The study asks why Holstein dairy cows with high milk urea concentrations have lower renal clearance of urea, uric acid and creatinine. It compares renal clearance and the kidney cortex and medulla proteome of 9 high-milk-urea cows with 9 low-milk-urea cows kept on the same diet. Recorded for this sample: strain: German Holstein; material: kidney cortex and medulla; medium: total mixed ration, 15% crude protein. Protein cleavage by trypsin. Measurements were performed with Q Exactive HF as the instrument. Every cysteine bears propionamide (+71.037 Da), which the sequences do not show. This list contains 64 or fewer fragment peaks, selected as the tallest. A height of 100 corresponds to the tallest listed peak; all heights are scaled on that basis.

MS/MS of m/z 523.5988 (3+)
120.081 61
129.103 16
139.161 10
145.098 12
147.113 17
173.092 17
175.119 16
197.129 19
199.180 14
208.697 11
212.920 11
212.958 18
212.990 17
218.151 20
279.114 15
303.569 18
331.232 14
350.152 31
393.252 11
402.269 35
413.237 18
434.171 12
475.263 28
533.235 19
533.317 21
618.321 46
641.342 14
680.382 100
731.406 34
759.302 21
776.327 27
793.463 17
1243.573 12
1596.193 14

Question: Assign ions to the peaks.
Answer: 147.11 = y1, 218.15 = y2, 331.23 = y3, 402.27 = y4, 533.32 = y5, 680.38 = y6, 793.46 = y7, 173.09 = b2, 434.17 = b4, 533.24 = b5, 776.33 = b7, 129.10 = y1-H2O, 759.30 = b7-NH3, 145.10 = a2, 279.11 = internal FM, 350.15 = internal FMA, 120.08 = Imm-F

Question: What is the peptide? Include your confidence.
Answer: TAM[Oxidation]NVNEIFMAIAK
Assignment confidence: 95%
Other candidates: TSMNVNEIFMAIAK (confidence 5%)

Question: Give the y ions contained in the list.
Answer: y1, y2, y3, y4, y5, y6 and y7.